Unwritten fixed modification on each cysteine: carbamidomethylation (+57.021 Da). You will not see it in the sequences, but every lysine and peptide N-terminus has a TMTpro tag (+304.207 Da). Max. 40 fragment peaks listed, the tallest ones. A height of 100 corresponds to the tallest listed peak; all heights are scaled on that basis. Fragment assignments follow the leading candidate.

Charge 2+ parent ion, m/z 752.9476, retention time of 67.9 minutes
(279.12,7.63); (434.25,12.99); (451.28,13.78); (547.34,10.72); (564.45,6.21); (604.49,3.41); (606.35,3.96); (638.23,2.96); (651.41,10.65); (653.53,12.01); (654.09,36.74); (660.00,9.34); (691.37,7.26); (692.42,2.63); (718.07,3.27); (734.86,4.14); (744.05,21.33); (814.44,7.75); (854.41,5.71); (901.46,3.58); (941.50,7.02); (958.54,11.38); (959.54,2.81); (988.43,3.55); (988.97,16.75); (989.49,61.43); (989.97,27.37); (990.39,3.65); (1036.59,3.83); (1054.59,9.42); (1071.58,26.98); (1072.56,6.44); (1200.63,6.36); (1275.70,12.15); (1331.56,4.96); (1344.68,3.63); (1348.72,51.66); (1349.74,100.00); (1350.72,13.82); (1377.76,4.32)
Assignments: 451.28 is y1 +K; 564.45 is y2 +L; 651.41 is y3 +S; 814.44 is y4 +Y; 901.46 is y5 +S; 958.54 is y6 +G; 1071.58 is y7 +L; 434.25 is b1 +E; 547.34 is b2 +L; 604.49 is b3 +G; 691.37 is b4 +S; 854.41 is b5 +Y; 1054.59 is b7 +SL; 1036.59 is b7-H2O; 744.05 is parent-H2O^2; 692.42 is b4 isotope; 959.54 is y6 isotope; 1072.56 is y7 isotope
Peptide: ELGSYSLK
Confidence in the match: 99%
Modifications: only the fixed ones | Formula: C56[13C]14H115N11[15N]4O20 | Bonds covered: 7 of 7 | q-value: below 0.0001 | From protein: Cytochrome (KY5_6932, A0A291QJF7) | Location: 312-319 | Taxon: Streptomyces formicae | Neutral mass: 1503.881 Da

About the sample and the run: The sample under study is from Streptomyces formicae. The sample: material: whole-cell biomass; medium: SFM agar; time: 5 days growth. Proteins were subjected to digestion with trypsin. For these measurements the instrument was Orbitrap Eclipse and fragmentation was done by CID. Fragment m/z values are accurate only to about 0.5.